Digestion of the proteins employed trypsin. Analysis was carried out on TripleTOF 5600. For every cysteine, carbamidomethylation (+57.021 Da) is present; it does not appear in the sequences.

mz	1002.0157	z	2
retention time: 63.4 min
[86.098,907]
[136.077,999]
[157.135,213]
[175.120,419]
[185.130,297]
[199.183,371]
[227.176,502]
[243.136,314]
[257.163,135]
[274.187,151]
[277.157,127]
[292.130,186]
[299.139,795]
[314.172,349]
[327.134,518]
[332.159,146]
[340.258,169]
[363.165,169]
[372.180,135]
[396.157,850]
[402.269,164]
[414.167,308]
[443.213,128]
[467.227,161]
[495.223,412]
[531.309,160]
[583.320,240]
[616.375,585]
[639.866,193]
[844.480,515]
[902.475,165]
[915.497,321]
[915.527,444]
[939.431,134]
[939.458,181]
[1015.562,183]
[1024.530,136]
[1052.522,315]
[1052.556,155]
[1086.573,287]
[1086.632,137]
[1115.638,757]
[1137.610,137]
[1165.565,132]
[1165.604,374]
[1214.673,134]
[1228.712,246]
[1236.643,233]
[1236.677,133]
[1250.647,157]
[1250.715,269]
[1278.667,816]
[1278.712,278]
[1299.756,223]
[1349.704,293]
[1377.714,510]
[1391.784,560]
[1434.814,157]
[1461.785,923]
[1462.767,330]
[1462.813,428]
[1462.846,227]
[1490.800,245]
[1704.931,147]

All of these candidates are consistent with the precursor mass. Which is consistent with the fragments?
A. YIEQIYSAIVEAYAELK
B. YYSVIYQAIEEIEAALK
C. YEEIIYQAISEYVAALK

B.

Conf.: very strong, 99%
What each peak is:
  86.098 immonium L/I
  136.077 immonium Y
  299.139 a2
  314.172 internal-AIE
  327.134 b2
  363.165 internal-YQA
  396.157 b3-H2O
  402.269 y4
  414.167 b3
  443.213 internal-AIEE
  495.223 b4-H2O
  531.309 y5
  902.475 y8
  1015.562 y9
  1214.673 y11
  1377.714 y12
  1490.800 y13
Probably co-isolated: ILLVDDRPENLLALEAILSALDQTLVR (3+, m/z 1001.89): y1 175.120, b2 227.176, y2 274.187, b3 340.258, y5 616.375, y7 844.480, y8 915.527, y10 1115.638, y11 1228.712, y12 1299.756, b12 1391.784, b13 1462.813